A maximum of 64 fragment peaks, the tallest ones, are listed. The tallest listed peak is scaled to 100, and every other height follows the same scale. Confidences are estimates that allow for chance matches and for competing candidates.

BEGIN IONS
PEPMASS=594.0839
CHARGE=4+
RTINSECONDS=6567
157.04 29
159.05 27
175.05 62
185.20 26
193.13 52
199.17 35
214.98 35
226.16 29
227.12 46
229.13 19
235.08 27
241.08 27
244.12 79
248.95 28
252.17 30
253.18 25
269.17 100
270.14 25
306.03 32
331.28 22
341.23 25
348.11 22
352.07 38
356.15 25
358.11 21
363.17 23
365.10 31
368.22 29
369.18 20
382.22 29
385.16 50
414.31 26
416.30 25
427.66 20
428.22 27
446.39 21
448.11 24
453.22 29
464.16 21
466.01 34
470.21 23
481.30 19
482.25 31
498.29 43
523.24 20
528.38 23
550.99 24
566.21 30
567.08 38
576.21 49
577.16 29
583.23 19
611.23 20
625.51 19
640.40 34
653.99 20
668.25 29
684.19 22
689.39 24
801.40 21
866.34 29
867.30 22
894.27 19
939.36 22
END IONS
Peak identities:
244.12	y2 +PK
331.28	y3 +S
689.39	y6 +KDD
684.19	y12++
385.16	b3 +IRD
193.13	b3++
498.29	b4 +I
611.23	b5 +I
306.03	b5++
668.25	b6 +G
894.27	b8 +PE
226.16	y2-H2O
428.22	y4-H2O
252.17	b2-H2O
368.22	b3-NH3
Potential peptides: {"IRDIIGPELVTLHNLKDDSPK": "99%"}
Molecular formula: C105H177N29O33; Calculated mass: 2372.3064 Da; Precursor mass error: +0.1 ppm; Bond coverage: 9 of 20; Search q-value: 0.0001; From protein: Flavodoxin 2 (fldB, P0ABY6); Species: Escherichia coli; Order not shown by the fragments: I1-D3, P7-E8, V10-L15, K16-D18, P20-K21

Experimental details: The material is from Escherichia coli. Sample details: material: cells. Proteins were subjected to digestion with trypsin. Data were collected on Orbitrap Fusion Lumos. Fragments were measured at unit resolution, so match them within 0.5 m/z.